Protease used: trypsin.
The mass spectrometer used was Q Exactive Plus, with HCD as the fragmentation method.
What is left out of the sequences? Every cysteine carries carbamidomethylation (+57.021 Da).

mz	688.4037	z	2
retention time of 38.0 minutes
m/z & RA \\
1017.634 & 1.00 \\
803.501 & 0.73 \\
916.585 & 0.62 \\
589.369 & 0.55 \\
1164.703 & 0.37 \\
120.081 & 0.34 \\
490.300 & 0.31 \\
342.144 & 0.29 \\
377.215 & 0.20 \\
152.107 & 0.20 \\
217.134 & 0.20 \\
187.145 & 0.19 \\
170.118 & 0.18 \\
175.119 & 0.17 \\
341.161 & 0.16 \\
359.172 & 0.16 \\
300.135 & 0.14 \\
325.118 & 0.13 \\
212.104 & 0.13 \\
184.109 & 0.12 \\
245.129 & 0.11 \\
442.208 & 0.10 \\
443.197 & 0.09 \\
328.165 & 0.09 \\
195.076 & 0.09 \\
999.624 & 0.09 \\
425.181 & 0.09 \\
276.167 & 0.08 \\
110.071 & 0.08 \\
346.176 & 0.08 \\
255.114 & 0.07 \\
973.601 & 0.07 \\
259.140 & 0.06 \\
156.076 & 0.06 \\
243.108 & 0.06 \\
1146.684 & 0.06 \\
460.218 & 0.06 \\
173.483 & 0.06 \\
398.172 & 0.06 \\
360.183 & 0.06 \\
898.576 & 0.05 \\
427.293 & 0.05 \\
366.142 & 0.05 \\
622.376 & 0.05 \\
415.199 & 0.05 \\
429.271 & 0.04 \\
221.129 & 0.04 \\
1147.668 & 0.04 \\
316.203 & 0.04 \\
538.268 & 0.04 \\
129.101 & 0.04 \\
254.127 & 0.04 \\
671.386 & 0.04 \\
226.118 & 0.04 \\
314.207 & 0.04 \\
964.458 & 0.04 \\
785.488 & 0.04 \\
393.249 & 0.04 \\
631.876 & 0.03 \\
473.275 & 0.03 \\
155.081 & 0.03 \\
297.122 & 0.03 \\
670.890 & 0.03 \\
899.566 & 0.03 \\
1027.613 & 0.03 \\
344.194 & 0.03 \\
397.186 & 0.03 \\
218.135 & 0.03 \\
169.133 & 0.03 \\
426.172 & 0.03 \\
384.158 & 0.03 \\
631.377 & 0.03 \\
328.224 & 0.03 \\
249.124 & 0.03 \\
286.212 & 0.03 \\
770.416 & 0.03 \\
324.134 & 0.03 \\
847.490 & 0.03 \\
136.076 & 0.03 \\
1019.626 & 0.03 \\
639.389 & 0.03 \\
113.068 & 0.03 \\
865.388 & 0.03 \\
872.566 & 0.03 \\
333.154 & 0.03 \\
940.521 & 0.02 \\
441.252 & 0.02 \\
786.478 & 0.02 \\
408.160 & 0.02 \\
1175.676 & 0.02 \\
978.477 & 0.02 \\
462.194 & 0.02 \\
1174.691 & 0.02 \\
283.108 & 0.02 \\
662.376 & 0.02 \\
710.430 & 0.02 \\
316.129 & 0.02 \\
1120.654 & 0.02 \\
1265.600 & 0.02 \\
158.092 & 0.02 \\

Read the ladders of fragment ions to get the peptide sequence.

Precursor m/z 688.4037 at 2+ works out to 1374.793 Da neutral mass.

The y-ion series, read from the C-terminus, with a start of 19.018 (water plus a proton):
y1 175.119: +156.101 = R
y2 276.167: +101.048 = T
y3 377.215: +101.048 = T
y4 490.300: +113.085 = L/I
y5 589.369: +99.069 = V
y? 803.501: +214.132 = a gap that may be L/I + T (this step gives no order)
y? 916.585: +113.084 = L/I
y? 1017.634: +101.049 = T
y? 1164.703: +147.069 = F
From the final y ion to the whole peptide (MH+): 211.10 = a gap that may be N + P (this step gives no order)

In the b series, reading runs from the N-terminus and begins at a proton (1.007):
b2 212.104: +211.097 = a gap that may be N + P (this step gives no order)
b3 359.172: +147.068 = F
b4 460.218: +101.046 = T

What the steps support is [211.097]FTL[214.132]VLTTR; they leave the rest open. L stands for leucine or isoleucine, which have the same mass.

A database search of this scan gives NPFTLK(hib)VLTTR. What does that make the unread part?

211.097 Da is NP, whose residues add up to 211.096.
214.132 Da is K(hib), whose residues add up to 214.132.
The whole peptide comes to 1374.787 Da, against 1374.793 measured.

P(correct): 0.90
Identified fragments: [(175.12, "y1"), (276.17, "y2"), (377.22, "y3"), (490.30, "y4"), (589.37, "y5"), (803.50, "y6"), (916.59, "y7"), (1017.63, "y8"), (1164.70, "y9"), (631.38, "y10^2"), (212.10, "b2"), (359.17, "b3"), (460.22, "b4"), (158.09, "y1-17"), (259.14, "y2-17"), (473.28, "y4-17"), (785.49, "y6-18"), (786.48, "y6-17"), (393.25, "y6-18^2"), (898.58, "y7-18"), (899.57, "y7-17"), (999.62, "y8-18"), (1146.68, "y9-18"), (1147.67, "y9-17"), (622.38, "y10-18^2"), (195.08, "b2-17"), (341.16, "b3-18"), (342.14, "b3-17"), (442.21, "b4-18"), (443.20, "b4-17"), (770.42, "b6-17"), (184.11, "a2"), (217.13, "internal-PF-28"), (221.13, "internal-FT-28"), (245.13, "internal-PF"), (249.12, "internal-FT"), (286.21, "internal-K(hib)V-28"), (314.21, "internal-K(hib)V"), (328.17, "internal-PFT-18"), (328.22, "internal-LK(hib)"), (346.18, "internal-PFT"), (427.29, "internal-LK(hib)V"), (429.27, "internal-TLK(hib)"), (120.08, "immonium F"), (218.14, "internal-PF-28+i"), (631.88, "y10^2+i")]